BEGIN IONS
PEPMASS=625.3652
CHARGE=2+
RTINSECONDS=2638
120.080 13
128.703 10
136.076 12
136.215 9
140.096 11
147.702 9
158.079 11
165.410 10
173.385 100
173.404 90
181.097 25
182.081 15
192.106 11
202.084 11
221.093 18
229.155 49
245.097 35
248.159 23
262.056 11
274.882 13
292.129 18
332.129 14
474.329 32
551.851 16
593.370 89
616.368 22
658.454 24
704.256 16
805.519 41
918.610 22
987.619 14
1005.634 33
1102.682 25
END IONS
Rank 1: M[Oxidation]PSLFAILLTK
ID confidence: 0.99
Molecular formula: C59H100N12O15S
Calculated mass: 1248.7152 Da
Explained intensity: 50%
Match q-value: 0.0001
Protein: pH-gated potassium channel KcsA (kcsA, A0A0D8FR60)
Protein positions: 1-11
Species: Ferrimicrobium acidiphilum
Measured neutral mass: 1248.716 Da
What each peak is: 120.08 -> imm F; 181.10 -> b2-CH4SO; 245.10 -> b2; 248.16 -> y2; 332.13 -> b3; 474.33 -> y4; 551.85 -> y10 2+; 593.37 -> prec-CH4SO 2+; 616.37 -> prec-H2O 2+; 658.45 -> y6; 805.52 -> y7; 918.61 -> y8; 987.62 -> y9-H2O; 1005.63 -> y9; 1102.68 -> y10

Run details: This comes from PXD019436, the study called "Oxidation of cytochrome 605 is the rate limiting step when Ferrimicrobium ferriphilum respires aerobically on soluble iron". The material is from Ferrimicrobium acidiphilum DSM 19497. Experimental condition: run type: fraction series; strain: DSM 19497; material: cells; fraction: basic reverse phase fraction 10. The proteins had been digested by trypsin. Data were collected with HCD fragmentation on Orbitrap Fusion.